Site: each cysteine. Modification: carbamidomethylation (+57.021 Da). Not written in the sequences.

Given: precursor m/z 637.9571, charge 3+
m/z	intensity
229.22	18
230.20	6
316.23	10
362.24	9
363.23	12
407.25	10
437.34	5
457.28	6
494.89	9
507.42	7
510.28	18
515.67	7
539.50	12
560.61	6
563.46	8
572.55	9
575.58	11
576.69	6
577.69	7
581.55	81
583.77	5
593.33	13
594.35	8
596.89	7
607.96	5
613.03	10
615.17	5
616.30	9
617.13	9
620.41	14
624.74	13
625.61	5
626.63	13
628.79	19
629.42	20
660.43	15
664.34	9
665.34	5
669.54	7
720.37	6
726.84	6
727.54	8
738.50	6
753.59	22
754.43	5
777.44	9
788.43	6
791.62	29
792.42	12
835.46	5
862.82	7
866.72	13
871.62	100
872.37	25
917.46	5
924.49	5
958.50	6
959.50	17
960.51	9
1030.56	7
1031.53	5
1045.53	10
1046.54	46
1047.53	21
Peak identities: y3 (407.25), y5 (593.33), y6 (664.34), y9++ (539.50), y10++ (613.03), y11++ (669.54), y12++ (726.84), y13++ (791.62), y14++ (871.62), y14+++ (581.55), b7 (835.46), b10++ (624.74), b13++ (753.59)
First choice: GICEDLM(ox)REQAGEPKY
Certainty: 99%
Formula: C79H126N22O29S2
Precursor error: -0.4 ppm
Intensity explained: 38%
Backbone bonds with an ion: 9 of 15
Taxon: Homo sapiens
Precursor neutral mass: 1910.849 Da

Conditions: The sample under study is from Homo sapiens. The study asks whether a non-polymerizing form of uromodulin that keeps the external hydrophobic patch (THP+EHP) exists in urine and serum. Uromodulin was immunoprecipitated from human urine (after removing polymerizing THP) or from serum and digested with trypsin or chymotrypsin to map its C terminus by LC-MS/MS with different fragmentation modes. Experimental condition: method: Orbitrap Fusion Lumos, chymotrypsin digest, CID. Enzyme used for proteolysis: chymotrypsin. Fragmentation used: CID. Low-resolution MS/MS; allow 0.5 m/z on fragment masses.